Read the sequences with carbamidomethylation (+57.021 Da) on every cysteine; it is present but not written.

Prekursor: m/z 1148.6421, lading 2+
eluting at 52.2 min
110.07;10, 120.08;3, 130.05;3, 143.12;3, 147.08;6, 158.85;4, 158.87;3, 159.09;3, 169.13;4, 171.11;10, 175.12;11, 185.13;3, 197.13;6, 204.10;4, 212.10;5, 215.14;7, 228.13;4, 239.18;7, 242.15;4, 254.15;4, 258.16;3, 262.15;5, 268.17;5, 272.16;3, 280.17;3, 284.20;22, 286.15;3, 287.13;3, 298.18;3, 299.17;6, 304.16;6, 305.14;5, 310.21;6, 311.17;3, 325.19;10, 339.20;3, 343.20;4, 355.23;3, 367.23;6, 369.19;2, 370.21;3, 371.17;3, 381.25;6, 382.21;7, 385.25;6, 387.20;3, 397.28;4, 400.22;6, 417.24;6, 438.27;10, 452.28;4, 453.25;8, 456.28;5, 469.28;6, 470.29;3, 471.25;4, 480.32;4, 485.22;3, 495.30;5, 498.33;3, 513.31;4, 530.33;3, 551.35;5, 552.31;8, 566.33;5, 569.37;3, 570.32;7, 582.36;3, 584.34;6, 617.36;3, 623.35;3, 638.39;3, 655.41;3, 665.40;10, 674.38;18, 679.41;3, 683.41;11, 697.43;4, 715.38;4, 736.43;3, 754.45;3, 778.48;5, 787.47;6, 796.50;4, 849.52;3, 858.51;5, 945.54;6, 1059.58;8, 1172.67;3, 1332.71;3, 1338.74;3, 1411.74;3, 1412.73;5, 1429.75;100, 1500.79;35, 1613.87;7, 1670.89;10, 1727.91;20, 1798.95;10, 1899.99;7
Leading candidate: VAILTAGGLAPCLNSAIGSLIER
Posterior probability: 0.99
Mods: only the fixed ones | Formula: C100H174N28O31S | Matched intensity: 65% | Cleavages seen: 20 of 22 | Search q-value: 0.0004 | Measured neutral mass: 2295.270 Da | Order taken from the database: V1-A2, P11-C12
Assigned peaks: 143.12 = a2 | 171.11 = b2 | 175.12 = y1 | 185.13 = int(AI) | 197.13 = int(LT-H2O) | 215.14 = int(LT) | 228.13 = int(LN) | 242.15 = int(GLA) | 254.15 = int(SAI-H2O) | 272.16 = int(SAI) | 284.20 = b3 | 286.15 = y2-H2O | 287.13 = y2-NH3 | 299.17 = int(AGGL) | 304.16 = y2 | 339.20 = int(GLAP) | 343.20 = int(LTAG) | 371.17 = int(PCL) | 397.28 = b4 | 400.22 = y3-NH3 | 417.24 = y3 | 480.32 = b5-H2O | 485.22 = int(PCLN) | 498.33 = b5 | 513.31 = y4-NH3 | 530.33 = y4 | 551.35 = b6-H2O | 569.37 = b6 | 617.36 = y5 | 665.40 = b8-H2O | 674.38 = y6 | 683.41 = b8 | 715.38 = y13^2+ | 778.48 = b9-H2O | 787.47 = y7 | 796.50 = b9 | 849.52 = b10-H2O | 858.51 = y8 | 945.54 = y9 | 1059.58 = y10 | 1172.67 = y11 | 1411.74 = y13-H2O | 1412.73 = y13-NH3 | 1429.75 = y13 | 1500.79 = y14 | 1613.87 = y15 | 1670.89 = y16 | 1727.91 = y17 | 1798.95 = y18 | 1899.99 = y19

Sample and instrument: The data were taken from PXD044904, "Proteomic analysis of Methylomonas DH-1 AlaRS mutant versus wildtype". The sample originates from Methylomonas sp. The study asks why a single-point mutation (L219M) in alanyl-tRNA synthetase raises lactate tolerance in the methanotroph Methylomonas sp. DH-1. Whole-cell proteomes of strains carrying wild-type AlaRS or AlaRS L219M were compared under normal growth and lactate stress. Sample details: strain: DH-1; material: cells; medium: nitrate mineral salts medium with 20% methane. Protease: trypsin. Measured on Q Exactive Plus (HCD).